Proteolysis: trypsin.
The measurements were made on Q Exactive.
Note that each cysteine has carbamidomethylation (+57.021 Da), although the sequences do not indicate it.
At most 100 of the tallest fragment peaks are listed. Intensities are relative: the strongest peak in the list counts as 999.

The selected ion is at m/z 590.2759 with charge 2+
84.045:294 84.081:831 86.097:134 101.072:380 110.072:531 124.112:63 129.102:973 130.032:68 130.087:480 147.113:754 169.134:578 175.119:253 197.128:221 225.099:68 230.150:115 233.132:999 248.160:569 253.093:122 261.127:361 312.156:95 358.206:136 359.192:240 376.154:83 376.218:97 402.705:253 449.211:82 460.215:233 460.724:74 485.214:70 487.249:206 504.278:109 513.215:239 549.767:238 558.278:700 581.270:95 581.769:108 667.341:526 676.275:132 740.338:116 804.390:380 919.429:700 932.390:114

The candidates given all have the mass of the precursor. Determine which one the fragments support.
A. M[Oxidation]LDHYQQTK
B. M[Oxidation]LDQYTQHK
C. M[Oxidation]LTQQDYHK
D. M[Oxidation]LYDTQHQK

Option: A; peptide: M[Oxidation]LDHYQQTK.

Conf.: near certain, 99%
Explained peaks: [(233.13, "a2"), (129.10, "y1-18"), (84.08, "imm K-17"), (147.11, "y1"), (558.28, "precursor-64^2"), (919.43, "y7"), (248.16, "y2"), (110.07, "imm H"), (667.34, "y5"), (130.09, "y1-17"), (101.07, "imm Q"), (804.39, "y6"), (261.13, "b2"), (84.05, "imm Q-17"), (402.71, "y6^2"), (359.19, "y3-17"), (513.22, "b4"), (460.22, "y7^2"), (197.13, "b2-64"), (487.25, "y4-17"), (358.21, "y3-18"), (86.10, "imm L/I"), (676.28, "b5"), (253.09, "DH internal"), (740.34, "b6-64"), (230.15, "y2-18"), (932.39, "b7"), (504.28, "y4"), (581.77, "precursor-17^2"), (376.22, "y3"), (581.27, "precursor-18^2"), (312.16, "b3-64"), (376.15, "b3"), (449.21, "b4-64"), (485.21, "a4"), (225.10, "DH-28 internal")]